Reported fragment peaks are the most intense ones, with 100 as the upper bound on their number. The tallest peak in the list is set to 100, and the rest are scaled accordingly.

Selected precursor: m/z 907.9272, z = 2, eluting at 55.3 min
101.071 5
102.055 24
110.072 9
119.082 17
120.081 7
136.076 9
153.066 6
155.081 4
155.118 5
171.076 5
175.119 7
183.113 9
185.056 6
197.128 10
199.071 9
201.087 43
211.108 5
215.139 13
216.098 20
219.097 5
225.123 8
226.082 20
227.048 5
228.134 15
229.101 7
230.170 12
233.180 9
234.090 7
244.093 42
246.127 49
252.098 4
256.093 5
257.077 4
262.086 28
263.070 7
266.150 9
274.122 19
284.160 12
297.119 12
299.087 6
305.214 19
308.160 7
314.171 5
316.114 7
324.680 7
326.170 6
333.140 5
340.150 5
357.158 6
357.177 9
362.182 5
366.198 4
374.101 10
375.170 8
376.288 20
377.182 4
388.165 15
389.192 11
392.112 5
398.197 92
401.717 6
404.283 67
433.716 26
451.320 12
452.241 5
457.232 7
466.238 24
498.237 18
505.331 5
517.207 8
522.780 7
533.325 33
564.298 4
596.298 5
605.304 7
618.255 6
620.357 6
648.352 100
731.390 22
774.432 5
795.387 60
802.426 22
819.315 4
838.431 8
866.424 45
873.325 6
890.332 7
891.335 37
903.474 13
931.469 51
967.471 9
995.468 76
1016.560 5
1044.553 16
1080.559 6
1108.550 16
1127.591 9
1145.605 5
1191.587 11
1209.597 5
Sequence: [TMTpro]-VEDM[Oxidation]AELTC[Carbamidomethyl]LNEA
Match confidence: 99%
Modified residues: a TMTpro tag on the N-terminus, oxidation on M4 and carbamidomethylation on C9; Calculated mass: 1813.8399 Da; Precursor error: -0.0 ppm; Share of listed intensity explained: 49%; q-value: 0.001; Measured neutral mass: 1813.840 Da; Termini: one end was not made by the enzyme; Stretches of unproven order: C9-L10, E12-A13
Assignments: [(219.097, "y2"), (333.140, "y3"), (404.283, "b1"), (533.325, "b2"), (648.352, "b3"), (795.387, "b4"), (866.424, "b5"), (995.468, "b6"), (1108.550, "b7"), (1209.597, "b8"), (201.087, "y2-H2O"), (316.114, "y3-NH3"), (731.390, "b4-CH4SO"), (802.426, "b5-CH4SO"), (931.469, "b6-CH4SO"), (1044.553, "b7-CH4SO"), (1145.605, "b8-CH4SO"), (1191.587, "b8-H2O"), (376.288, "a1"), (505.331, "a2"), (620.357, "a3"), (838.431, "a5"), (967.471, "a6"), (1080.559, "a7"), (314.171, "AEL internal"), (357.158, "LTC[Carbamidomethyl]-H2O internal"), (357.177, "LNE internal"), (374.101, "EDM[Oxidation]-H2O internal"), (375.170, "LTC[Carbamidomethyl] internal"), (388.165, "C[Carbamidomethyl]LN internal"), (392.112, "EDM[Oxidation] internal"), (517.207, "C[Carbamidomethyl]LNE internal"), (102.055, "immonium E"), (305.214, "intact tag")]

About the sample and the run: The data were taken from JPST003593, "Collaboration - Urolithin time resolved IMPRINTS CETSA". The sample derives from Homo sapiens. The sample: strain: HEK293; material: cells; fraction: 2. Proteins were proteolysed with trypsin. MS/MS on Q Exactive, fragmentation by HCD.